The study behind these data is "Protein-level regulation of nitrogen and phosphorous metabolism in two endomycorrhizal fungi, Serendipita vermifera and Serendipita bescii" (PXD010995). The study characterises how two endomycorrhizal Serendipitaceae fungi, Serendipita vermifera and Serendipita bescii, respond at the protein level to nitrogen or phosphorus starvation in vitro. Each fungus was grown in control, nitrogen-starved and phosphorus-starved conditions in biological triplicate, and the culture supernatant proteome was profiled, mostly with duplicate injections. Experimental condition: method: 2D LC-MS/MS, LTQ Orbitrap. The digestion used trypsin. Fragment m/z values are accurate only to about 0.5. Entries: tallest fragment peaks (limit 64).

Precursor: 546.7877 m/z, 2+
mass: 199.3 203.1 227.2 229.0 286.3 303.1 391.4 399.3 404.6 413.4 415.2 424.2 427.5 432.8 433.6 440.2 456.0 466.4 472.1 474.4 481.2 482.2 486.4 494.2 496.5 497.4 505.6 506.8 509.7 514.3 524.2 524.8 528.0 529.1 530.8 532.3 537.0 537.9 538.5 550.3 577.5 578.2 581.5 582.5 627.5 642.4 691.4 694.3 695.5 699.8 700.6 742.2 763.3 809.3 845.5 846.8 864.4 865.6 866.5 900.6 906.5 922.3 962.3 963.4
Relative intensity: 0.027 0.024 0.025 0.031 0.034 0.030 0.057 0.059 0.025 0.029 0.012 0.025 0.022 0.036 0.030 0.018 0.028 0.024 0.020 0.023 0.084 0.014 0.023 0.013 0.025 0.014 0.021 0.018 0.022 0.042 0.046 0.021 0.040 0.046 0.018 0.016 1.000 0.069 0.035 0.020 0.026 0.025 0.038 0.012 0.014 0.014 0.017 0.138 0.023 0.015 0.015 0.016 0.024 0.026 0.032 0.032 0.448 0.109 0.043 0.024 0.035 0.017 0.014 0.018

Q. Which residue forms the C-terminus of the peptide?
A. Residue: arginine (R).

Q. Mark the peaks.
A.
  303.1 y2 +QR
  694.3 y5 +LDY
  864.4 y7 +GL
  229.0 b2 +VE
  399.3 b4 +GL
  695.5 y5 isotope
  865.6 y7 isotope

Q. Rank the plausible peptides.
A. VEGLLDYQR, 99%

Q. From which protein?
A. mitochondrial processing peptidase (M408DRAFT_18639, A0A0C3ALG3), residues 453 to 461 (not unique: other genes encoding it, 1).

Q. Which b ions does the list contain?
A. b2 and b4.

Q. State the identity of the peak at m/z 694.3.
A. That peak, m/z 694.3, is y5: the last 5 residues (LDYQR), charge 1+.

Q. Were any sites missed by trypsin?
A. Zero.